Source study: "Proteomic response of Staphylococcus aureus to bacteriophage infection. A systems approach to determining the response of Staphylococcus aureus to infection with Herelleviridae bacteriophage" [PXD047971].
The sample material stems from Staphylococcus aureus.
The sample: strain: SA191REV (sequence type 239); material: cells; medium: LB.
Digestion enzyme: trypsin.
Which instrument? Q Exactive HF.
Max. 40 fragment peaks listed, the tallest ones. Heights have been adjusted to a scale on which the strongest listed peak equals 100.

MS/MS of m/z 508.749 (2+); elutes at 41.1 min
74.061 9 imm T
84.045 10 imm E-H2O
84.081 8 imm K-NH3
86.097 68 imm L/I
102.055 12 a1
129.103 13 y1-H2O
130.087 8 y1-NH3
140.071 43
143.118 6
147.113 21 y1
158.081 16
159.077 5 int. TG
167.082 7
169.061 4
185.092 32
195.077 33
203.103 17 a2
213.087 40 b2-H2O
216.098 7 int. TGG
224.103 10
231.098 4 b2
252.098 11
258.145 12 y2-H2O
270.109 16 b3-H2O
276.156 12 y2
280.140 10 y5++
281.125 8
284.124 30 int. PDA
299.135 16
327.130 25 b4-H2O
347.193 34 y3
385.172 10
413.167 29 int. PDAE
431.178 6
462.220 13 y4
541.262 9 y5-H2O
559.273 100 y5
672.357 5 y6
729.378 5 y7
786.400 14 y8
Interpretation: ETGGLPDAEK
Estimated confidence: 0.99
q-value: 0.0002
Protein match: ATP synthase subunit alpha (atpA, P63675)
Location: 477-486
Organism: Staphylococcus aureus
Order not shown by the fragments: E1-T2